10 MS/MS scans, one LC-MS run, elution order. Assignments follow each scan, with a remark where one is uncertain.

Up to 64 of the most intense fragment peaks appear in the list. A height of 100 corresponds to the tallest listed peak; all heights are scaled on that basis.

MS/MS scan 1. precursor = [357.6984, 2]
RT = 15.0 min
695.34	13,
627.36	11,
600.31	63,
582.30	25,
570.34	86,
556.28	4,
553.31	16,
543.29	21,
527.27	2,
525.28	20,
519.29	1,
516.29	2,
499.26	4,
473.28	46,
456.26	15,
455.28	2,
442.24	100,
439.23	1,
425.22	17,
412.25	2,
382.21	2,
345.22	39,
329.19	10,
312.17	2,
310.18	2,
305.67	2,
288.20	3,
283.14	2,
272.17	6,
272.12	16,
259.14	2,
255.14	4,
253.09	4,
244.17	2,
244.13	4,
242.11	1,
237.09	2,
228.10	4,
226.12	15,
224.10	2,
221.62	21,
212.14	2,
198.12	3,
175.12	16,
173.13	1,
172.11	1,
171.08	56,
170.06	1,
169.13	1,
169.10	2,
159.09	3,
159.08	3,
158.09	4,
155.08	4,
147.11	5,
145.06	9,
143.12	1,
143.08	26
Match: SGPQGIR - 0.99
Modified residues: none; Calculated monoisotopic mass: 713.3820 Da; Intensity explained: 35%; Backbone bonds with an ion: 6 of 6; Order not fixed by the main ion series: none
Assigned peaks: b2 145.06, y1-17 158.09, y1 175.12, b3-18 224.10, b3 242.11, internal-GPQ 283.14, y2 288.20, y6-17^2 305.67, y3 345.22, y4-18 455.28, y4-17 456.26, y4 473.28, y5-17 553.31, y5 570.34, y6 627.36

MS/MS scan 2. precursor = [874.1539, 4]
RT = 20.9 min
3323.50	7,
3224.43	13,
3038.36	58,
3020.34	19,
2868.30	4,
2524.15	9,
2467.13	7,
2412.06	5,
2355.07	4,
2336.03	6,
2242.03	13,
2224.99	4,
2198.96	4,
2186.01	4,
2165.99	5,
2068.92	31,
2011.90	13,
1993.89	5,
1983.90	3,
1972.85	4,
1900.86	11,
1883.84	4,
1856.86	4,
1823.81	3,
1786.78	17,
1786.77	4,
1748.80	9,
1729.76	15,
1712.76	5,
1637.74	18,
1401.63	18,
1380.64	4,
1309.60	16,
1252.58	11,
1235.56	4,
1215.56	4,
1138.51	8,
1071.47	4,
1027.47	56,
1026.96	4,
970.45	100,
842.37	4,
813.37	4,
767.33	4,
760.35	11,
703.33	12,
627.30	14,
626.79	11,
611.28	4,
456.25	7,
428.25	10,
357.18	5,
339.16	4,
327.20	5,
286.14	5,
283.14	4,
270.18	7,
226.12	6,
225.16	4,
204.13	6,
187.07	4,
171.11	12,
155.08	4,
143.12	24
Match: unknown

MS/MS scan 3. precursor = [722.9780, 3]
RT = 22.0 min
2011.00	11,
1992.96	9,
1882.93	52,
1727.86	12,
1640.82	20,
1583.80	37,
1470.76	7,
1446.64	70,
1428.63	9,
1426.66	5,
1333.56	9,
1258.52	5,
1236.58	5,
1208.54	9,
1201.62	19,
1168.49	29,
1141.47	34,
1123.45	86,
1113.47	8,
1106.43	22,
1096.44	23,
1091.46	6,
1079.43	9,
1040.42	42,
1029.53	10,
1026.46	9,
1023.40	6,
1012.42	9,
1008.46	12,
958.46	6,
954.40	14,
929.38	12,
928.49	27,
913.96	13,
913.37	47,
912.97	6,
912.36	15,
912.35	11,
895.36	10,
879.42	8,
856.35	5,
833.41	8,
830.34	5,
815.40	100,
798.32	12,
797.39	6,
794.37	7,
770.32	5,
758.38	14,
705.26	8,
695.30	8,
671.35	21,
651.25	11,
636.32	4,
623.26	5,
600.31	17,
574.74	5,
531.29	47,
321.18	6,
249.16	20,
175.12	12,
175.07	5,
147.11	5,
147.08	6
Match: SSSDHHFNQTIGSAS(ph)PSTAR - 0.99
Modified residues: phosphorylation on S15; Calculated monoisotopic mass: 2165.9127 Da; Intensity explained: 52%; Backbone bonds with an ion: 10 of 19; Order not fixed by the main ion series: S3-H6, S13-S15, P16-A19
Assigned peaks: a2 147.08, b2 175.07, y1 175.12, y5 531.29, y6-98 600.31, a6 623.26, y13-98^2 636.32, b6 651.25, y7-98 671.35, y8-98 758.38, a7 770.32, b7 798.32, y9-98 815.40, y8 856.35, y9-18 895.36, b8 912.36, y9 913.37, y10-98 928.49, a9 1012.42, b9-17 1023.40, y10 1026.46, y11-98 1029.53, b9 1040.42, a10 1113.47, b10-18 1123.45, b10 1141.47

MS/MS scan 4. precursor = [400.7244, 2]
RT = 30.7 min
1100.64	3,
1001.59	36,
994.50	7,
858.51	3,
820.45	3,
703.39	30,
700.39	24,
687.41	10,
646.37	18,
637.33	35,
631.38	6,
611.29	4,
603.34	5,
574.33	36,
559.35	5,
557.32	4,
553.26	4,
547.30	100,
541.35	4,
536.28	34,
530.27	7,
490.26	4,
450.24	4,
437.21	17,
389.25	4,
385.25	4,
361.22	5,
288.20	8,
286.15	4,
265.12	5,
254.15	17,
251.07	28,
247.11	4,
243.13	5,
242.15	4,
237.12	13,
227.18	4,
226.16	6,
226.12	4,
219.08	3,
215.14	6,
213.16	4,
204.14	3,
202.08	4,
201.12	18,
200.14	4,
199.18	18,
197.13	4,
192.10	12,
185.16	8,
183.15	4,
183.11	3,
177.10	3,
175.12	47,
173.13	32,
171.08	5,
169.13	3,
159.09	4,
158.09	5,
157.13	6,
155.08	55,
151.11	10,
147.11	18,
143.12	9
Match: PGVPFQR - 0.98
Modified residues: none; Calculated monoisotopic mass: 799.4341 Da; Intensity explained: 36%; Backbone bonds with an ion: 5 of 6; Order not fixed by the main ion series: F5-Q6
Assigned peaks: b2 155.08, y1-17 158.09, y1 175.12, a3 226.16, b3 254.15, y2-17 286.15, y3 450.24, y4-17 530.27, y4 547.30, y5 646.37, y6 703.39

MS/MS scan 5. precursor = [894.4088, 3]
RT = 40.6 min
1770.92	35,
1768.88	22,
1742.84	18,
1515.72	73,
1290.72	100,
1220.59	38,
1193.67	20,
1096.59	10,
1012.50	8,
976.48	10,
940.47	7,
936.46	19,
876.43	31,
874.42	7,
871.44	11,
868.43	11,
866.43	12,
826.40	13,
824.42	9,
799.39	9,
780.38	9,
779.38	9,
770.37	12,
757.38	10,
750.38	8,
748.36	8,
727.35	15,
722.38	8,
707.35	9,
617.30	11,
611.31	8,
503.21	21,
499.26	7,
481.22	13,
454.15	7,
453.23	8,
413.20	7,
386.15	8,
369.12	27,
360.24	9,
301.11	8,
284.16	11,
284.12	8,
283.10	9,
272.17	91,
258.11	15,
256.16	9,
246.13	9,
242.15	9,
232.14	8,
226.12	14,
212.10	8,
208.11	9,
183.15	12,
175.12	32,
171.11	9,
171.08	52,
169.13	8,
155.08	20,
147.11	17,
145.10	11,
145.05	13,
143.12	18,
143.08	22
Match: GEPGYSEGTRPGPPGPTGDPGLPGDMGK isolated at M+1 - 0.40 or MLHTGERPFPC(cam)TEC(cam)EKRFTER - 0.20
Assigned peaks, assuming the first: y1 147.11, b3 284.12, y9 871.44

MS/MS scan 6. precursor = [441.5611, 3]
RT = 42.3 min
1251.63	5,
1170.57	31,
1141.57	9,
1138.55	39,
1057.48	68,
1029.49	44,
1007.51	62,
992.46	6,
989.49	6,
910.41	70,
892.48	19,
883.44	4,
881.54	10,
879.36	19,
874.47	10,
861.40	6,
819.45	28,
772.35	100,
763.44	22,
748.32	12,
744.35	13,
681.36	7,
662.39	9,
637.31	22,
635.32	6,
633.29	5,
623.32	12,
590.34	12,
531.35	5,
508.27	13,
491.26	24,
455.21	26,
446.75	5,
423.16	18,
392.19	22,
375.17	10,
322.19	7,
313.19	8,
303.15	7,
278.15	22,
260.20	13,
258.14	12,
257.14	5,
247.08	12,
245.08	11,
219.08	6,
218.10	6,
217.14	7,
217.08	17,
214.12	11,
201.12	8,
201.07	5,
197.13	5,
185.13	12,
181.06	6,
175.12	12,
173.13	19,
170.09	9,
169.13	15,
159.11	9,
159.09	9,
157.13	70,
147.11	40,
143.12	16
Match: ALMDETMK(me)ELK - 0.80 or ALMDETMKE(me)LK - 0.10
Assigned peaks, assuming the first: y1 147.11, a2 157.13, b2 185.13, y2 260.20, y7^2 446.75, y4 531.35, y5 662.39, y6 763.44, y7-18 874.47, y7 892.48, y8-18 989.49, y8 1007.51, y9 1138.55, y10 1251.63

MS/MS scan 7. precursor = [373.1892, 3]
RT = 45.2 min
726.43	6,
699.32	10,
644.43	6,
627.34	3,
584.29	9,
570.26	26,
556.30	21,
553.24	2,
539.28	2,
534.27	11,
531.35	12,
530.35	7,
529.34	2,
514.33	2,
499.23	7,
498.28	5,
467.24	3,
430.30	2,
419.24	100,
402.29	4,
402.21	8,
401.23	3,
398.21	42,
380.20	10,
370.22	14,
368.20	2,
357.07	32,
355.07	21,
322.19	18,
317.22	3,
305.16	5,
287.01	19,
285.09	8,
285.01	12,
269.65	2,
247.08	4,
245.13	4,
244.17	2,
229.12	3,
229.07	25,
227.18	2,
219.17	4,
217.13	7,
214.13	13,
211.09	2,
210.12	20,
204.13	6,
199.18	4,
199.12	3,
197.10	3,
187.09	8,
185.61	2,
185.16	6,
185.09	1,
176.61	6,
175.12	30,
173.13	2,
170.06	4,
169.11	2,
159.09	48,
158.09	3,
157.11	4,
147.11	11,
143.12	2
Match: RGPSWDPFR - 0.99
Modified residues: none; Calculated monoisotopic mass: 1116.5465 Da; Intensity explained: 58%; Backbone bonds with an ion: 6 of 8; Order not fixed by the main ion series: R1-G2, P3-S4
Assigned peaks: y1-18 157.11, y1-17 158.09, imm. W 159.09, y1 175.12, internal-PS 185.09, b2-17 197.10, y3^2 210.12, b2 214.13, internal-PF-28 217.13, internal-PF 245.13, y2-17 305.16, y2 322.19, a4 370.22, b4-18 380.20, b4 398.21, y3-18 401.23, y3-17 402.21, y3 419.24, y4 534.27, a5 556.30, b5 584.29, b6 699.32

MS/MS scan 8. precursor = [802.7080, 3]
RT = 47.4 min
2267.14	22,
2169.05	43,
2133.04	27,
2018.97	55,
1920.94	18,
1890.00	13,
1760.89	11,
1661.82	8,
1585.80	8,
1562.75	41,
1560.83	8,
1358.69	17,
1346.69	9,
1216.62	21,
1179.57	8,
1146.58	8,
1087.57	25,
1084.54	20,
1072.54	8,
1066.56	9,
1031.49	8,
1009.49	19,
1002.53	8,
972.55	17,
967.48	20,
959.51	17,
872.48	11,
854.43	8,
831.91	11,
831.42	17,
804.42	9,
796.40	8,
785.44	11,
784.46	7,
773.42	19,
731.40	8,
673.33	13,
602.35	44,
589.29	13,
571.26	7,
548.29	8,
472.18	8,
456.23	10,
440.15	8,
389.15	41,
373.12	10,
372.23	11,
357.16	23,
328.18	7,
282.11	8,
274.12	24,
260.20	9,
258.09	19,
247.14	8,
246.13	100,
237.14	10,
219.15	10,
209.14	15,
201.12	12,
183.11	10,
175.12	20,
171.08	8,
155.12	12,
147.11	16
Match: C(cam)LDPC(cam)VVSEENMNKN(deam)NIQLK - 0.30 or C(cam)LDPC(cam)VVSEENMN(deam)KNNIQLK - 0.30 or C(cam)LDPC(cam)VVSEENMNKNN(deam)IQLK - 0.25 or C(cam)LDPC(cam)VVSEENMNKNNIQ(deam)LK - 0.10
Assigned peaks, assuming the first: y1 147.11, a2 246.13, y2 260.20, b2 274.12, internal-PC(cam)V 357.16, internal-DPC(cam) 373.12, b3 389.15, internal-PC(cam)VV 456.23, internal-DPC(cam)V 472.18, y17^3 673.33, y14^2 831.42, y8 972.55, y17^2 1009.49, y11 1346.69, y13 1562.75, y14 1661.82, y15 1760.89, y16 1920.94, y18 2133.04

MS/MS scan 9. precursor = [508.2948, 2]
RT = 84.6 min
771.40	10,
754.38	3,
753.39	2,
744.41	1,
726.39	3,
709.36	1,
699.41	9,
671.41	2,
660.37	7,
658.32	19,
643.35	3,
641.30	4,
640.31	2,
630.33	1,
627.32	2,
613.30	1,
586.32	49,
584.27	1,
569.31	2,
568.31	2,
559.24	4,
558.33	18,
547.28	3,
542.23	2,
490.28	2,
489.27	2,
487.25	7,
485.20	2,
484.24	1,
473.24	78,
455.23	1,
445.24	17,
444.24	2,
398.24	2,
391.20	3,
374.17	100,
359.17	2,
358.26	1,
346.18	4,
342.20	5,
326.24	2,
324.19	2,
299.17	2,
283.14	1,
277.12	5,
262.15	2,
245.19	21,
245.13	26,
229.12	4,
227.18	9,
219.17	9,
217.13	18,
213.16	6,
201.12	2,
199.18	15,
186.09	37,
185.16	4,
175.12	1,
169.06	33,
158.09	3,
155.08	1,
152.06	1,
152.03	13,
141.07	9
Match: GQPFEVLII - 0.98
Modified residues: none; Calculated monoisotopic mass: 1014.5750 Da; Intensity explained: 64%; Backbone bonds with an ion: 4 of 8; Order not fixed by the main ion series: G1-Q2, F4-V6
Assigned peaks: a2 158.09, b2-17 169.06, b2 186.09, y2-18 227.18, y2 245.19, b3 283.14, internal-EVL-18 324.19, internal-VLI 326.24, internal-EVL 342.20, internal-PFE 374.17, internal-PFEV 473.24, internal-FEVL 489.27, b5-17 542.23, internal-PFEVL 586.32, b6-18 640.31, b6-17 641.30, b6 658.32, internal-PFEVLI 699.41, b7-18 753.39, b7-17 754.38, b7 771.40

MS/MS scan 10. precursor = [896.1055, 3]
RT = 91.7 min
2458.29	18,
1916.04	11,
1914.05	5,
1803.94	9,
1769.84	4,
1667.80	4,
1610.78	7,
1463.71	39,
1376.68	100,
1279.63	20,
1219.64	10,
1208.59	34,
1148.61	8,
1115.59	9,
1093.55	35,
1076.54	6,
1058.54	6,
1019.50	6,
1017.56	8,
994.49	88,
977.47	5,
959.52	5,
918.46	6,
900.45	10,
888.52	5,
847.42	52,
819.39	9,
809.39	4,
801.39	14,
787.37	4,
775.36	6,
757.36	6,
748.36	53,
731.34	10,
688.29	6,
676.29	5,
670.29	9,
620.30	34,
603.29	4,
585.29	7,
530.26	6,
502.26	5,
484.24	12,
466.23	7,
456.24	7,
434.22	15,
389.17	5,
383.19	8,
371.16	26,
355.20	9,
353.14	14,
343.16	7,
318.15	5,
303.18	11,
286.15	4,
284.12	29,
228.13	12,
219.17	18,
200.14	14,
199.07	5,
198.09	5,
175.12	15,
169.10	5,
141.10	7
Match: ESATITCLVTGFSPADVFVQWMQR - 0.99
Modified residues: none; Calculated monoisotopic mass: 2685.2931 Da; Intensity explained: 75%; Backbone bonds with an ion: 17 of 23; Order not fixed by the main ion series: E1-T4, I5-L8
Assigned peaks: internal-PA-28 141.10, internal-PA 169.10, y1 175.12, b2-18 199.07, internal-VQ-28 200.14, internal-VQ 228.13, internal-PAD 284.12, y2 303.18, internal-ITC 318.15, b4-18 371.16, internal-PADV 383.19, b4 389.17, y3 434.22, b5-18 484.24, internal-PADVF 530.26, b6-18 585.29, y4 620.30, b7-18 688.29, y5 748.36, b8-18 801.39, b8 819.39, y6 847.42, b9-18 900.45, b9 918.46, y7-17 977.47, y7 994.49, b10 1019.50, y8 1093.55, y9 1208.59, y10 1279.63, y11 1376.68, y12 1463.71, y13 1610.78, y14 1667.80

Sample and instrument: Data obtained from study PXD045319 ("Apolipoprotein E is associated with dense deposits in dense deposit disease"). Organism of origin: Homo sapiens. Recorded for this sample: material: laser-microdissected glomeruli (FFPE kidney biopsy); clinical group: dense deposit disease. Protease: trypsin.